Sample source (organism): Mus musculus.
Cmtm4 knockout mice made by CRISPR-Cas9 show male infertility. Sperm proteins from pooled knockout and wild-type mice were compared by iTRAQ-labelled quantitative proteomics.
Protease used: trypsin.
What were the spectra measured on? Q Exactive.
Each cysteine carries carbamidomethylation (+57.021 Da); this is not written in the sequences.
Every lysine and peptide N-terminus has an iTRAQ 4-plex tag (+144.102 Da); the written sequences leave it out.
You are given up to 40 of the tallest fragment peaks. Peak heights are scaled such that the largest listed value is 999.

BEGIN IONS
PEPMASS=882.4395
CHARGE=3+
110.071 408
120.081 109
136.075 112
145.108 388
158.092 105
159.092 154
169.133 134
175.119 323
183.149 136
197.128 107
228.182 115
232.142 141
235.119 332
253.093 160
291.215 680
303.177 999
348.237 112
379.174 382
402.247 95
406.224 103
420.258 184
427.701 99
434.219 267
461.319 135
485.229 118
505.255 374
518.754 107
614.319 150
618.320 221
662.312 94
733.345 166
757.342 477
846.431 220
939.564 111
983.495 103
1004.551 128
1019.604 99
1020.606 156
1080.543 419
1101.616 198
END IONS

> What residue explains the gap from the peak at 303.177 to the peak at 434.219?
Taking the difference yields 131.042, in agreement with methionine (M), residue mass 131.040.

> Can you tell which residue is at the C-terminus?
Arginine, symbol R.

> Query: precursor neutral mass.
Neutral mass = 3 × (m/z − 1.00728) = 2644.297 Da.

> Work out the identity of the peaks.
y1 175.119 | y5 618.320 | y6 733.345 | y7 846.431 | y8 983.495 | y9 1080.543 | b1 232.142 | b2 303.177 | b3 434.219 | b4 505.255 | b6 757.342 | b6++ 379.174 | b7++ 427.701 | y1-NH3 158.092 | b9-H2O++ 518.754 | a3 406.224 | internal-PV-CO 169.133 | internal-PV 197.128 | internal-PH 235.119 | internal-HD 253.093 | imm H 110.071 | tag ion 145.108

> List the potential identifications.
SAMAHDPISPVLSDPHLDTVDQR 99%